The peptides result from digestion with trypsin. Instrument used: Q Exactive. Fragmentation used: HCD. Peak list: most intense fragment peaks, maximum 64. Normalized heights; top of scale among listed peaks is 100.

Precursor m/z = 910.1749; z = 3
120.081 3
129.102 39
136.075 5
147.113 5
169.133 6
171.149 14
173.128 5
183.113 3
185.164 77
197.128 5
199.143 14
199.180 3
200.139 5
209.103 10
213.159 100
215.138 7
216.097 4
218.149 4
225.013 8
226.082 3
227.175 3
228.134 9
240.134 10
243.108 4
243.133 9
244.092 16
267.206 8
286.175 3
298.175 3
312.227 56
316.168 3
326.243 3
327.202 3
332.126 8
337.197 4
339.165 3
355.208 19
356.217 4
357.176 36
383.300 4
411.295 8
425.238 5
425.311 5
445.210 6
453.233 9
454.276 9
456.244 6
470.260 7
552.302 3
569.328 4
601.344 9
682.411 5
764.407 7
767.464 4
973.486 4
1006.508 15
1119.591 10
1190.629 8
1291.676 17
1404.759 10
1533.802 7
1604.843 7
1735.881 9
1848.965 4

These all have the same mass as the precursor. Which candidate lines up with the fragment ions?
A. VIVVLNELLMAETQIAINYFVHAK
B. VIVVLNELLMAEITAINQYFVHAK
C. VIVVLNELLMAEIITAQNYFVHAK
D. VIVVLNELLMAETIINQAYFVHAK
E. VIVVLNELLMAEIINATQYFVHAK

The answer is B.

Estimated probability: 0.99
Labelled peaks: b2+ = 213.16, a2+ = 185.16, b3+ = 312.23, y1-H2O+ = 129.10, int(LNE) = 357.18, y3+ = 355.21, y11+ = 1291.68, int(NE) = 244.09, y8+ = 1006.51, int(VV-CO) = 171.15, int(VV) = 199.14, y12+ = 1404.76, int(HA) = 209.10, y9+ = 1119.59, int(EL) = 243.13, int(LN) = 228.13, y15+ = 1735.88, y4+ = 454.28, y5+ = 601.34, y10+ = 1190.63, b4+ = 411.30, int(MAE) = 332.13, y14+ = 1604.84, int(LNEL) = 470.26, int(IT) = 215.14, y6+ = 764.41, y13+ = 1533.80, int(VLNE) = 456.24, int(LMAE) = 445.21, immonium Y = 136.08, int(IT-H2O) = 197.13, y1+ = 147.11, int(IVVL) = 425.31, y2-H2O+ = 200.14, a4+ = 383.30, int(ELL) = 356.22, y3-H2O+ = 337.20, int(NQ) = 243.11, y16+ = 1848.97, int(NE-CO) = 216.10, y2+ = 218.15, b7+ = 767.46, int(LL-CO) = 199.18, int(LL) = 227.18, int(LNE-H2O) = 339.17, int(NE-H2O) = 226.08, int(LMA) = 316.17, int(ITA) = 286.18, immonium F = 120.08, int(VLN) = 327.20